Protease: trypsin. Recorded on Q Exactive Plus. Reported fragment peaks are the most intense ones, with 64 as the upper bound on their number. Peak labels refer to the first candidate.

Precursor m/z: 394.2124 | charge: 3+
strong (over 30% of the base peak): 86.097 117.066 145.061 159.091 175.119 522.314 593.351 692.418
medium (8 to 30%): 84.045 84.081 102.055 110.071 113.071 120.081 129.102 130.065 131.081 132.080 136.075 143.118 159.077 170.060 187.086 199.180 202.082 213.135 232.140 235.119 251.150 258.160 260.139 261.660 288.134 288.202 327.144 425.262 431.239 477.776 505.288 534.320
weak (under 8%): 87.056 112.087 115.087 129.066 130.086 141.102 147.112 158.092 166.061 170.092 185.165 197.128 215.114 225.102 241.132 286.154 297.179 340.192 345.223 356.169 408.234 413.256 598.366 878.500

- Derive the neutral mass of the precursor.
  Computed: 1179.615 Da. Method: (m/z − 1.00728) × 3.

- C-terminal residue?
  Arginine, symbol R.

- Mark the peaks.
  175.119 y1; 288.202 y2; 425.262 y3; 213.135 y3++; 522.314 y4; 261.660 y4++; 593.351 y5; 297.179 y5++; 692.418 y6; 878.500 y7; 145.061 b2; 202.082 b3; 158.092 y1-NH3; 408.234 y3-NH3; 505.288 y4-NH3; 431.239 y7-NH3++; 117.066 a2; 131.081 int(GT-CO); 159.077 int(GT); 235.119 int(PH); 251.150 int(HL); 258.160 int(WV-CO); 260.139 int(TW-CO); 286.154 int(WV); 288.134 int(TW); 86.097 imm(L/I); 110.071 imm(H); 112.087 imm(R-NH3); 159.091 imm(W)

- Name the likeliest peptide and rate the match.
  SGGTWVAPHLR, almost certain